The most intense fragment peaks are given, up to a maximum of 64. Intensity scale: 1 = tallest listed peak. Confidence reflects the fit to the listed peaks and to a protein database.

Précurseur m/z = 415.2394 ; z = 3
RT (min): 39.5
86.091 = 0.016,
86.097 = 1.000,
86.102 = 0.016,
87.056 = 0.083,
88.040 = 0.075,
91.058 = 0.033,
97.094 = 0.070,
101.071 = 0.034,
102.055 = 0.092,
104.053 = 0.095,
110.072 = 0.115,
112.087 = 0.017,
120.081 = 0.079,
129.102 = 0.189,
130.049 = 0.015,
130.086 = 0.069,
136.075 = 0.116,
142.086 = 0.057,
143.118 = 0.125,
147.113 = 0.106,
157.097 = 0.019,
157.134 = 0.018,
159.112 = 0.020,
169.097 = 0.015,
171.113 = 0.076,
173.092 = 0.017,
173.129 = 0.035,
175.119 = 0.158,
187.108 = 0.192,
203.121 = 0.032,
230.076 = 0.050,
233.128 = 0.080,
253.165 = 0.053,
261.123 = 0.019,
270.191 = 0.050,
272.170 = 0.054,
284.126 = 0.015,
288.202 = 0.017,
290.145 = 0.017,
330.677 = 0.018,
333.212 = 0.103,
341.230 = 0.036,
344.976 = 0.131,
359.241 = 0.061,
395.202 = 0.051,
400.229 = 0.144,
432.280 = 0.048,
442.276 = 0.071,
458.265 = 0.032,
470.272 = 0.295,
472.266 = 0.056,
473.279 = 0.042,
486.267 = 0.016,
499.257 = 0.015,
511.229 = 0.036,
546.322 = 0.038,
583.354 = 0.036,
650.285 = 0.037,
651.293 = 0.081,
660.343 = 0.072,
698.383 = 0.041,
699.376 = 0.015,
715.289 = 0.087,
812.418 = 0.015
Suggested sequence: LRAEIDNVK(cm)K (prob. 75%)
Peak assignments: 147.113 -> y1, 333.212 -> y2, 432.280 -> y3, 546.322 -> y4, 270.191 -> b2, 341.230 -> b3, 470.272 -> b4, 583.354 -> b5, 698.383 -> b6, 812.418 -> b7, 129.102 -> y1-H2O, 130.086 -> y1-NH3, 253.165 -> b2-NH3, 442.276 -> a4, 86.097 -> imm L/I, 87.056 -> imm N, 88.040 -> imm D, 102.055 -> imm E, 112.087 -> imm R-NH3

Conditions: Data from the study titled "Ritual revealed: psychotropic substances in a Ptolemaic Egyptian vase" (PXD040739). Pulverized pottery (25 mg) extracted with TEAB, 50% acetonitrile and acetonitrile, then C18 desalted; or digested with trypsin on S-Trap after 5% SDS lysis. LC-MS/MS on a Q Exactive Plus. The sample: material: archaeological vase residue (pulverized pottery); extract: SDS digest with trypsin (S-Trap). Proteins were proteolysed with trypsin. The peptide ions were fragmented by HCD; the mass spectrometer was Q Exactive Plus.